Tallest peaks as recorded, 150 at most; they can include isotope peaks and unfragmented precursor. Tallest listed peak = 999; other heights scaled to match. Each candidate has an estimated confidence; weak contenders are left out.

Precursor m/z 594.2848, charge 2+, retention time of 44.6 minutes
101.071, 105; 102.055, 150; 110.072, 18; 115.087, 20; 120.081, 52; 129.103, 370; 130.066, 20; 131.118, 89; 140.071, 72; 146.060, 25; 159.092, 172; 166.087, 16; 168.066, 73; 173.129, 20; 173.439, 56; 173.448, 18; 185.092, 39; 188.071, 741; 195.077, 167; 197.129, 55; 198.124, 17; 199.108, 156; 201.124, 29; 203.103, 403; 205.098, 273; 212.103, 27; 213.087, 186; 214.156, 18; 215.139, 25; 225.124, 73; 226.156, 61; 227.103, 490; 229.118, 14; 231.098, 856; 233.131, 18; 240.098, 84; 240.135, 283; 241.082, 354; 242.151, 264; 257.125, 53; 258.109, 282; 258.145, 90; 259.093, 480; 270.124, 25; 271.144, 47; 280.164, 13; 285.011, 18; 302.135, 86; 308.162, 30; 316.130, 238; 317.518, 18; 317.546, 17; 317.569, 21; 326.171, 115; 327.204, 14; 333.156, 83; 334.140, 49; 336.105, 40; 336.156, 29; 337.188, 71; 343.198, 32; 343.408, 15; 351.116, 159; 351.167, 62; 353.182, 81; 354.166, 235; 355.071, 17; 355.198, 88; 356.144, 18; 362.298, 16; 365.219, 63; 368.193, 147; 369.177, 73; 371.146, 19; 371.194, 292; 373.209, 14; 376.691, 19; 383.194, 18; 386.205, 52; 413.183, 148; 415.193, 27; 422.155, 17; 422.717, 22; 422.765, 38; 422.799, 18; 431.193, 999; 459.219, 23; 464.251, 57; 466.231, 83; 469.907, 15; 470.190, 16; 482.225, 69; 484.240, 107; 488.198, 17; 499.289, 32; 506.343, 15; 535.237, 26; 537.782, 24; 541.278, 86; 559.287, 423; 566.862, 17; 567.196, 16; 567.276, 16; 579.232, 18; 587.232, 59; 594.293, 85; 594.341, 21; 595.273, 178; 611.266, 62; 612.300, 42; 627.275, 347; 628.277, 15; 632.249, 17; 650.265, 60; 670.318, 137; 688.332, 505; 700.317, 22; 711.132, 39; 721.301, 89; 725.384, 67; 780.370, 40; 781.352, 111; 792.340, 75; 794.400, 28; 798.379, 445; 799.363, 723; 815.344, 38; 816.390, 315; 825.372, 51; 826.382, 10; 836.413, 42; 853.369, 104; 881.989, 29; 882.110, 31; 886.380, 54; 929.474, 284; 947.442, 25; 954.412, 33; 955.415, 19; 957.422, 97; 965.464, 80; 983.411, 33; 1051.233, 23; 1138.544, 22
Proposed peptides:
1. EELQEKPEW	secure
PTMs: none | Elemental formula: C53H78N12O19 | Calculated monoisotopic mass: 1186.5506 Da | Mass error: +3.7 ppm | Intensity explained: 62% | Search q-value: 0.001 | Protein: Alpha-tocopherol transfer protein-like (TTPAL, Q9BTX7) | Measured neutral mass: 1186.555 Da | Order not fixed by the main ion series: none
Peak annotations: 101.071 -> Imm-Q, 102.055 -> a1, 159.092 -> Imm-W, 199.108 -> int PE-CO, 205.098 -> y1, 214.156 -> int LQ-CO, 226.156 -> int KP, 227.103 -> int PE, 231.098 -> a2, 240.098 -> int QE-H2O, 240.135 -> int EK-H2O, 241.082 -> b2-H2O, 242.151 -> int LQ, 258.109 -> int QE, 258.145 -> int EK, 259.093 -> b2, 271.144 -> y4-H2O^2+, 316.130 -> y2-H2O, 334.140 -> y2, 336.156 -> y5-NH3^2+, 337.188 -> int EKP-H2O, 353.182 -> int ELQ-H2O, 354.166 -> b3-H2O, 355.198 -> int EKP, 368.193 -> int QEK-H2O, 371.194 -> int ELQ, 386.205 -> int QEK, 413.183 -> y3-H2O, 431.193 -> y3, 482.225 -> b4-H2O, 484.240 -> int EKPE, 499.289 -> int LQEK, 541.278 -> y4-H2O, 559.287 -> y4, 611.266 -> b5-H2O, 670.318 -> y5-H2O, 688.332 -> y5, 798.379 -> y6-H2O, 799.363 -> y6-NH3, 816.390 -> y6, 836.413 -> b7-H2O, 929.474 -> y7, 965.464 -> b8-H2O

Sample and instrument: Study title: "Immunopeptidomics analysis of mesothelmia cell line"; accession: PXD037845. The biological source of the sample is Homo sapiens. No protease step here; the peptides were measured undigested. Acquisition instrument: Orbitrap Fusion.